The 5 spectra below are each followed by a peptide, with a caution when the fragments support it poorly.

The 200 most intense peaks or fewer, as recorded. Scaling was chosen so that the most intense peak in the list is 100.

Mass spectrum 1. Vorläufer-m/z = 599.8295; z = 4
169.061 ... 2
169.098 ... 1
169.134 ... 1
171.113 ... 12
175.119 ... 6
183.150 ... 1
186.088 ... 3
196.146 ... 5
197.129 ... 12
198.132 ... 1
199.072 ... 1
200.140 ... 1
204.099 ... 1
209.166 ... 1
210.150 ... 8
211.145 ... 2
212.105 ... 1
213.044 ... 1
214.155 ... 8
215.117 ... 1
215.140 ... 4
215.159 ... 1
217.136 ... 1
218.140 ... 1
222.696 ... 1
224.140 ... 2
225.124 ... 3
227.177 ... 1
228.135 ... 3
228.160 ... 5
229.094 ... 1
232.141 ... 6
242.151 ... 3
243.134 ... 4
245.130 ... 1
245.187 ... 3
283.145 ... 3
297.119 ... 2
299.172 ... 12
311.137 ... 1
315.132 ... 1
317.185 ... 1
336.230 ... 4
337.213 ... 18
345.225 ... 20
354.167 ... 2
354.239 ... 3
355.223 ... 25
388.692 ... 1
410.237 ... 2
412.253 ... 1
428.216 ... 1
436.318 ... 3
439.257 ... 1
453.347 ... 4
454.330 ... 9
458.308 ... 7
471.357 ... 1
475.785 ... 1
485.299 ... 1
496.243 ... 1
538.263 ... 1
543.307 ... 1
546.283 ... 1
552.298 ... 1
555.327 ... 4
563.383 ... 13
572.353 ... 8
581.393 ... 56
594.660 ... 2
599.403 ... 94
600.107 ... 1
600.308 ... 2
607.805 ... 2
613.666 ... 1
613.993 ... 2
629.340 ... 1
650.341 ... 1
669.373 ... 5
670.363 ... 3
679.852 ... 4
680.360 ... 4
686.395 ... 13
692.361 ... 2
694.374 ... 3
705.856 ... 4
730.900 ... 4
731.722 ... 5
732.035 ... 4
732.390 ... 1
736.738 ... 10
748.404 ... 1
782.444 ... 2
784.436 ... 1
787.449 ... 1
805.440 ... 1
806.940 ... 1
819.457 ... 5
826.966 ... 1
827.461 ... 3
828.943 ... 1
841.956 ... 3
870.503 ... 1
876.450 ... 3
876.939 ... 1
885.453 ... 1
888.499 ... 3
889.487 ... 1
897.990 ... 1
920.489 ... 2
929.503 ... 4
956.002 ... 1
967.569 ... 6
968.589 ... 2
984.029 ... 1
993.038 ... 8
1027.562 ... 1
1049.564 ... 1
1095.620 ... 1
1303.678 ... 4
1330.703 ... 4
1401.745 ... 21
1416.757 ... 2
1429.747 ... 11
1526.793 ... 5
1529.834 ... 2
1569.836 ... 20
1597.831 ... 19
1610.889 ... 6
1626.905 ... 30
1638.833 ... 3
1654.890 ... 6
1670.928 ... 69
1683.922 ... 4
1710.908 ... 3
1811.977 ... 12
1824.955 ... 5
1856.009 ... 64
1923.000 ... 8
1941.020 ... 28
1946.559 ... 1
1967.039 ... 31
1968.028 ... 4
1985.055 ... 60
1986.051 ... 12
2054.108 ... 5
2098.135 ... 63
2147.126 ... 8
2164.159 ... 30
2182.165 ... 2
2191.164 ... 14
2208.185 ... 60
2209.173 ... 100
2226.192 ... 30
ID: unidentified

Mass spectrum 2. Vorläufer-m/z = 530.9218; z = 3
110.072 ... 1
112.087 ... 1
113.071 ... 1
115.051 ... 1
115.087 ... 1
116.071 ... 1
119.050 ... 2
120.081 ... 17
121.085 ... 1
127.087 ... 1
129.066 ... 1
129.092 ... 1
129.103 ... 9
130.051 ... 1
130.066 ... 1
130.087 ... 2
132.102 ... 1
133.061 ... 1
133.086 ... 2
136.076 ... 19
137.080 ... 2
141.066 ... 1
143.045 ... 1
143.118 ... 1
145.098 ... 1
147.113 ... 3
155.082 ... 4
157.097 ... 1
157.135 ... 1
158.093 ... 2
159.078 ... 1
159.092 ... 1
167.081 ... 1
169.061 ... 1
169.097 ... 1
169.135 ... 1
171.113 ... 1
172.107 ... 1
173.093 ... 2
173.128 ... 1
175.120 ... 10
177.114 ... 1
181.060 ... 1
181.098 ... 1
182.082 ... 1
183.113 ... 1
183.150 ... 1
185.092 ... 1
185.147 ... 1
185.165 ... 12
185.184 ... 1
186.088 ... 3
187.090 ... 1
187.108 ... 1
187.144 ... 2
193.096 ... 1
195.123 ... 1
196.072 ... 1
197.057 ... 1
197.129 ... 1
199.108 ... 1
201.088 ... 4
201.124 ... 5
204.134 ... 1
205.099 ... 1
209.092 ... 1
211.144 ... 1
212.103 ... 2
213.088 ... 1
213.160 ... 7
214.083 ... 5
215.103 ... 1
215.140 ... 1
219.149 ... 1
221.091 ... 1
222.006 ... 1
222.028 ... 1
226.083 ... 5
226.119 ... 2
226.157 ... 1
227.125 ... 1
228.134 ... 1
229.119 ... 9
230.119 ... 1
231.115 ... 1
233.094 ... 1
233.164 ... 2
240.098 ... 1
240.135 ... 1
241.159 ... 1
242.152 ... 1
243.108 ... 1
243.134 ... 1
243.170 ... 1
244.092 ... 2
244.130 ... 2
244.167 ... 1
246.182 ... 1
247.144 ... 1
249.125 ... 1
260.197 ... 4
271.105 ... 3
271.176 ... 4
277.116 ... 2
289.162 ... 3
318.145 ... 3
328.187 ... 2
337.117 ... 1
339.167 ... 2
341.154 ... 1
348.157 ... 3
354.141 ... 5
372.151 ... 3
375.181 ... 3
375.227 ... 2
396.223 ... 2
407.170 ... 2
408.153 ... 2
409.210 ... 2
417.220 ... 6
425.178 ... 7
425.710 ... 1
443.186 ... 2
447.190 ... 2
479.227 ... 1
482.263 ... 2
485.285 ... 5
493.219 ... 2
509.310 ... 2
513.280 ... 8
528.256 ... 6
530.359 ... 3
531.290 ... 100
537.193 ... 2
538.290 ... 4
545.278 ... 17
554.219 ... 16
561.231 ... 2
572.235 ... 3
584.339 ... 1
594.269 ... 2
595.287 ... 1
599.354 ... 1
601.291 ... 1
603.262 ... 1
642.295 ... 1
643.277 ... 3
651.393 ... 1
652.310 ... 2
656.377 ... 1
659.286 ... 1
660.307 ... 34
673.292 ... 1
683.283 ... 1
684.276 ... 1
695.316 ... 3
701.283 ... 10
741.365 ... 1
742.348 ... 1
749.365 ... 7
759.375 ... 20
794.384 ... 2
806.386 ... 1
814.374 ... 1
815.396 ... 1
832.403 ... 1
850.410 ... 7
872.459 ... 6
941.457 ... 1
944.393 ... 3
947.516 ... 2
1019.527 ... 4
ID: (fo)-NAGTAEFLVDQQNR
How sure: fairly confident, 85%
Could also be: none in contention
Identified fragments:
660.307: y5
759.375: y6
545.278: y4
120.081: immonium F
554.219: b6-H2O
185.165: internal-LV-CO
701.283: b7-H2O
175.120: y1
425.178: b5-H2O
213.160: internal-LV
872.459: y7
417.220: y3
528.256: y4-NH3
214.083: b2
354.141: b4-H2O
201.088: internal-AE
1019.527: y8
155.082: internal-TA-H2O
289.162: y2
643.277: y5-NH3
372.151: b4
186.088: a2
572.235: b6
348.157: internal-AEF
271.105: b3
277.116: internal-EF
328.187: internal-LVD
244.092: internal-DQ
173.093: internal-TA
443.186: b5
158.093: y1-NH3
742.348: y6-NH3
814.374: b8-H2O
121.085: immonium F isotope
215.103: internal-VD
249.125: internal-EF-CO
187.108: internal-VD-CO
143.045: b1
642.295: y5-H2O
196.072: b2-H2O
145.098: internal-TA-CO
159.078: internal-GT
141.066: internal-GT-H2O
741.365: y6-H2O
197.057: b2-NH3
129.066: internal-AG
115.051: a1
112.087: immonium R-NH3
187.090: a2 isotope
243.108: a3

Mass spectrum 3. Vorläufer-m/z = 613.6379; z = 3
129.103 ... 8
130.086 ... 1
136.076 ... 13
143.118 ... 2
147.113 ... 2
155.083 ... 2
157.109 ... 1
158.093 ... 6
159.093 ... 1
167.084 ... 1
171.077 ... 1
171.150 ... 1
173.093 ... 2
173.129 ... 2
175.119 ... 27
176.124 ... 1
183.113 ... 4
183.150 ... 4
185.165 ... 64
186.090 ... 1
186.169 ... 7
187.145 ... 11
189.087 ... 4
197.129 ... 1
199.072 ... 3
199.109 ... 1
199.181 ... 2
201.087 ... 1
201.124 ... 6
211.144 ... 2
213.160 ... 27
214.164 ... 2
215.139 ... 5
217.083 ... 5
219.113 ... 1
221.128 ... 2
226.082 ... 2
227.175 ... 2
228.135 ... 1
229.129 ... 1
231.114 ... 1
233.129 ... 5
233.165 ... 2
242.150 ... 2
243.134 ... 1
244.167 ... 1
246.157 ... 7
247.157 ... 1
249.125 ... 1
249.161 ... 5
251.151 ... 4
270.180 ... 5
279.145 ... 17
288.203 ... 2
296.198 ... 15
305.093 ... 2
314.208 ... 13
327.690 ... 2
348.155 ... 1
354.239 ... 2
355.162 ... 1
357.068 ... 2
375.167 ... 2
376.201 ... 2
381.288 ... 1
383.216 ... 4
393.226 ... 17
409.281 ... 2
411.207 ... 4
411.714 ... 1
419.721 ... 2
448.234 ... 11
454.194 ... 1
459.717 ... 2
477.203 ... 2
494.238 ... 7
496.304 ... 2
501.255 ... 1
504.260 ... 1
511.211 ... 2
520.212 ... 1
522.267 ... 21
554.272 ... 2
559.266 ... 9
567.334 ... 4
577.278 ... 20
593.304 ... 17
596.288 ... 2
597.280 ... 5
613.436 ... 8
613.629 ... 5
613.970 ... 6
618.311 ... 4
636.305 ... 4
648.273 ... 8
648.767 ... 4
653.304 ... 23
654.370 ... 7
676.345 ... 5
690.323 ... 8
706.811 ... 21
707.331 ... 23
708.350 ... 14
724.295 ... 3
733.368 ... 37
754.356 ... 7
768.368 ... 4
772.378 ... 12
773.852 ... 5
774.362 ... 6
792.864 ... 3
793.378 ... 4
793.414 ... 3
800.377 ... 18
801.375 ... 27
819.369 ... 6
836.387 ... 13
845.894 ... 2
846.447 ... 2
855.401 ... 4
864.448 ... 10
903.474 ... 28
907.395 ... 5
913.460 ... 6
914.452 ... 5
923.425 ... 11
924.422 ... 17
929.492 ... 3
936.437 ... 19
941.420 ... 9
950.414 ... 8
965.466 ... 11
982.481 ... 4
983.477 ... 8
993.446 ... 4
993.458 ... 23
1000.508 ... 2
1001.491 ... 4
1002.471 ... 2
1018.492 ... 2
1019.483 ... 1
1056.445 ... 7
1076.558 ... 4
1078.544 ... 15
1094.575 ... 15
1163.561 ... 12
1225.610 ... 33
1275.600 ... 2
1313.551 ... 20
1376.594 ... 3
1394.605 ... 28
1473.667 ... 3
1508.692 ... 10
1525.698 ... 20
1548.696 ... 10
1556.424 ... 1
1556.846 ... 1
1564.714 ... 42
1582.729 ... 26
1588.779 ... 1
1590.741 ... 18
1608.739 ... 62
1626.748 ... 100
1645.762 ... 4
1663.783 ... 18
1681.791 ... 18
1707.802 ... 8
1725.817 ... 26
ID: IVTIVGAEDGLGVEC(cam)LR and a calcium ion in place of two protons (+37.947 Da), position not fixed by the fragments
How sure: fairly confident, 90%
Could also be: none in contention
Identified fragments:
1626.748: y15
185.165: a2
1608.739: y15-H2O
733.368: y6
903.474: y8
1394.605: y13-H2O
213.160: b2
175.119: y1
1725.817: y16
993.458: b10
706.811: y13^2+
577.278: y4
1525.698: y14
1313.551: y12
936.437: b9
296.198: b3-H2O
314.208: b3
1163.561: b12
187.145: internal-TI-CO
448.234: y3
965.466: a10
559.266: y4-H2O
1707.802: y16-H2O
648.273: y12-H2O^2+
754.356: y14-H2O^2+
186.169: a2 isotope
158.093: y1-NH3
201.124: internal-VT
676.345: y5
215.139: internal-TI
270.180: internal-IVG
183.113: internal-VT-H2O
288.203: y2
409.281: b4-H2O
173.129: internal-VT-CO
846.447: y7
1018.492: y9
214.164: b2 isotope
157.109: y1-H2O
228.135: internal-VGA
176.124: y1 isotope
197.129: internal-TI-H2O

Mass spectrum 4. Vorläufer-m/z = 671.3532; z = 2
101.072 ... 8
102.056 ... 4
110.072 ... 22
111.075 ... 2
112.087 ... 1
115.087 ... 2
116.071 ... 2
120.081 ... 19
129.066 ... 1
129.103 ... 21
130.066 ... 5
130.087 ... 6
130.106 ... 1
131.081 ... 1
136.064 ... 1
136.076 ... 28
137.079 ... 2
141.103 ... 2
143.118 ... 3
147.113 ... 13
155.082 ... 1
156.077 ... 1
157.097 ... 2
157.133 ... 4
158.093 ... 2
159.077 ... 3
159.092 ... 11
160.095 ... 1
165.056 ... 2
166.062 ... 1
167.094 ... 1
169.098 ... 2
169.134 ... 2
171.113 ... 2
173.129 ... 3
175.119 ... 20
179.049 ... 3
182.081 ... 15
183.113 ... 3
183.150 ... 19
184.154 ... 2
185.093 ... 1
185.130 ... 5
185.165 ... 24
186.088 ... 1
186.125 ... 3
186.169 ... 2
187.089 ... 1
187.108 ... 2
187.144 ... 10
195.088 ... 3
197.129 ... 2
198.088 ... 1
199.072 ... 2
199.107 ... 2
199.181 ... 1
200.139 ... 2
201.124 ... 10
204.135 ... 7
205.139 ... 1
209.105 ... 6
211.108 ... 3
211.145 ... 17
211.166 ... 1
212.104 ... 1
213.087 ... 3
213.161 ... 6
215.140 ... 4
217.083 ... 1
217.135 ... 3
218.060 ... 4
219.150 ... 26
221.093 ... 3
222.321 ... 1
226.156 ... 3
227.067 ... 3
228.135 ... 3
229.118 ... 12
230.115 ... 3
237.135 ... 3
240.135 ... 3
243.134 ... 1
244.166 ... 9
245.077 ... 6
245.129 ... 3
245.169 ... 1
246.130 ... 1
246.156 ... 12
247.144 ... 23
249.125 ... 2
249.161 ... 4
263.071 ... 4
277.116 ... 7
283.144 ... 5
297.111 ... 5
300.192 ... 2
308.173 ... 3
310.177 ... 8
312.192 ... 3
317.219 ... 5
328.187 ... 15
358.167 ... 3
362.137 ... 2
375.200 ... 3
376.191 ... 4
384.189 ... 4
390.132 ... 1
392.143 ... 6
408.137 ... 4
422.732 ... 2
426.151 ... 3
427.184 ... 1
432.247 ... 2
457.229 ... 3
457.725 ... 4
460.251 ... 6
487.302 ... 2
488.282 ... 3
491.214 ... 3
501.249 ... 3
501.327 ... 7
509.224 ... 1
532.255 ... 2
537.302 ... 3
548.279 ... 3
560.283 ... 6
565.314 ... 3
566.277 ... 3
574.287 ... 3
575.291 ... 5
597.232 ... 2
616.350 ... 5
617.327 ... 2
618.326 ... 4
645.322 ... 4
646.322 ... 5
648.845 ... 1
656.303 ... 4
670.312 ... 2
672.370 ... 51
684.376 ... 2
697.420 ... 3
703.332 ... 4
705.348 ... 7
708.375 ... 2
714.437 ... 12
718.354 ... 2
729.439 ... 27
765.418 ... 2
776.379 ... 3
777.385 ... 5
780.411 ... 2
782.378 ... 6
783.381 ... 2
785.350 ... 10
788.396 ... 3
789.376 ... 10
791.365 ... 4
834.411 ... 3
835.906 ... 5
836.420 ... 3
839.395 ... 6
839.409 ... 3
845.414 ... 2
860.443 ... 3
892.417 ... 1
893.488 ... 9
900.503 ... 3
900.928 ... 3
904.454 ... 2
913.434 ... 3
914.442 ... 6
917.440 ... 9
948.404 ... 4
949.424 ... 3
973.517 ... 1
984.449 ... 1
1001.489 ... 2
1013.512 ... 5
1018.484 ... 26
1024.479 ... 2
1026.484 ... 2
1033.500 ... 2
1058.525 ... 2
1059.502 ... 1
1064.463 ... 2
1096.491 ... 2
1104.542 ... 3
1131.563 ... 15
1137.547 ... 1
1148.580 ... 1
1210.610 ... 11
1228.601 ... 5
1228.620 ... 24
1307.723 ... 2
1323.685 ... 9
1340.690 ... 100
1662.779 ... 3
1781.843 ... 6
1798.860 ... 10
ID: LPLTQD(cam)EIEAR
How sure: tentative, 45%
Could also be: LPLTQDE(cam)IEAR (doubtful, 30%)
The fragments leave the site open.
Identified fragments under the best match:
1018.484: y8
1228.620: y10
175.119: y1
183.150: a2
211.145: b2
1131.563: y9
246.156: y2
1210.610: y10-H2O
789.376: y6
917.440: y7
101.072: immonium Q
102.056: immonium E
836.420: b7-H2O
375.200: y3
488.282: y4
617.327: y5
184.154: a2 isotope
158.093: y1-NH3
112.087: immonium R-NH3

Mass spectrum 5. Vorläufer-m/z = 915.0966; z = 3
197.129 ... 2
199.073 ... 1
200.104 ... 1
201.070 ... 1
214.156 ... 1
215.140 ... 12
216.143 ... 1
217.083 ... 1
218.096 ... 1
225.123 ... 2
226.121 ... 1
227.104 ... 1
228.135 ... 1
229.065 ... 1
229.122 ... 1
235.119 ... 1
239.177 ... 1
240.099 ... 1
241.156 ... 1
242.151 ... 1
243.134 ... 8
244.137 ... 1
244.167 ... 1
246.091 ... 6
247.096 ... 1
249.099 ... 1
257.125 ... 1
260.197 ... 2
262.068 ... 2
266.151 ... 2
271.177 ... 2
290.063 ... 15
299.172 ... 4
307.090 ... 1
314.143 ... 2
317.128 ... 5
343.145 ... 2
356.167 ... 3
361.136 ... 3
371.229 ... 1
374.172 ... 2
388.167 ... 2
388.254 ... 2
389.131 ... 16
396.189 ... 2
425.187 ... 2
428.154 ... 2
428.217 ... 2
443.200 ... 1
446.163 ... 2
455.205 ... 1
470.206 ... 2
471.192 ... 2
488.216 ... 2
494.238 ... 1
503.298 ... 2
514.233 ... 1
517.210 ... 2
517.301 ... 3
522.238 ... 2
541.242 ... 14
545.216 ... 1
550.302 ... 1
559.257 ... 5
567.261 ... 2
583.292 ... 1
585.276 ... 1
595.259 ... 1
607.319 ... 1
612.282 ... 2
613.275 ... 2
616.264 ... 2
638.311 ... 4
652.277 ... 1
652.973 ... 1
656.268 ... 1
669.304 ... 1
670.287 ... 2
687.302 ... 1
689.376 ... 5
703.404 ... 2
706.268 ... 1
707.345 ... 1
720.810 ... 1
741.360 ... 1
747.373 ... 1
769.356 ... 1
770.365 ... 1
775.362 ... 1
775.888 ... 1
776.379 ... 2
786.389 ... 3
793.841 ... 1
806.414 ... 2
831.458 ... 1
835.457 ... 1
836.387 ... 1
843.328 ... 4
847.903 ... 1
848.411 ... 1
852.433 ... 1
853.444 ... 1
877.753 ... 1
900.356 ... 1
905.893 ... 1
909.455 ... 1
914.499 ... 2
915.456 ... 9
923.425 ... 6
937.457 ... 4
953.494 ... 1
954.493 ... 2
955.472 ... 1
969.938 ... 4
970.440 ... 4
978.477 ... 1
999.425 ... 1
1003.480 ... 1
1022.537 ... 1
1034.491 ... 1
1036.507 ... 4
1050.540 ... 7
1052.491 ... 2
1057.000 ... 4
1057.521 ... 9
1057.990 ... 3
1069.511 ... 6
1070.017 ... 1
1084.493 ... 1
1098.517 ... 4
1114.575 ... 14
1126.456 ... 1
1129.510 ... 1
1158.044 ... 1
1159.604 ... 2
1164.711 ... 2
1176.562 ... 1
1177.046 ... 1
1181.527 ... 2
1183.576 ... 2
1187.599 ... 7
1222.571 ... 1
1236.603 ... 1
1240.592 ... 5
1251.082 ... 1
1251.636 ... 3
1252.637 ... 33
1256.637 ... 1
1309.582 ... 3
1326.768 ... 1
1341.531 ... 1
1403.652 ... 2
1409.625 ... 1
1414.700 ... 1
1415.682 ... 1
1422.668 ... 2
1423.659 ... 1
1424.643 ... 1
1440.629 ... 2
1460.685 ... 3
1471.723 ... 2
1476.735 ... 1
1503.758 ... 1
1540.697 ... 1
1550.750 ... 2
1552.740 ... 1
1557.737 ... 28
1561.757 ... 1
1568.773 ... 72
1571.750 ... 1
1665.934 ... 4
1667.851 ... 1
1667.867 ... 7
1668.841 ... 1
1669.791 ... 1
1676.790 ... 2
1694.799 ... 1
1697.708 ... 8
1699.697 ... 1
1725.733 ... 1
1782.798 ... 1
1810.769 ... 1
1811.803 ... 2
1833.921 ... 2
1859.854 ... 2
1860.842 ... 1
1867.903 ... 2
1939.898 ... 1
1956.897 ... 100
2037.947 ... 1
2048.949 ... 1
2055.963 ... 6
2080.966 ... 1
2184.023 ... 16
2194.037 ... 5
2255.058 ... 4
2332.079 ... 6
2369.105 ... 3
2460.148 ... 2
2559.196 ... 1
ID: IAVEHGAQ(-nh3)M(ox)IHPGYGFLSENAEFAR
How sure: doubtful, 30%
Could also be: none in contention
Identified fragments:
1557.737: y14
923.425: y8
1240.592: y11
2194.037: y20
1036.507: y9
1460.685: y13
1676.790: y15-H2O
2460.148: y22
1403.652: y12
612.282: y11-NH3^2+
1183.576: y10
770.365: y14-H2O^2+
550.302: b5
1694.799: y15
836.387: y7
2559.196: y23
585.276: b11-NH3^2+
583.292: y10-H2O^2+
847.903: y15^2+
607.319: b6
707.345: y6
848.411: y15^2+ isotope
2048.949: y18-NH3
1222.571: y11-H2O
1540.697: y14-NH3

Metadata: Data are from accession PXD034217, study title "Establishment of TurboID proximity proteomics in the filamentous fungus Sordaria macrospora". Source organism: Sordaria macrospora. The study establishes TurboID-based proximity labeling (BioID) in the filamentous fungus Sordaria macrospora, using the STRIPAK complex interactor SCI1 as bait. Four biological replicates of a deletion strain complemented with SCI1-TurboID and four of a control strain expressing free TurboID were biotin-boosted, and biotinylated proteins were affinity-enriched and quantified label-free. Proteins were proteolysed with trypsin. Data acquired on Q Exactive HF. Fragments with a clear isotope pattern were recalculated as singly charged ions.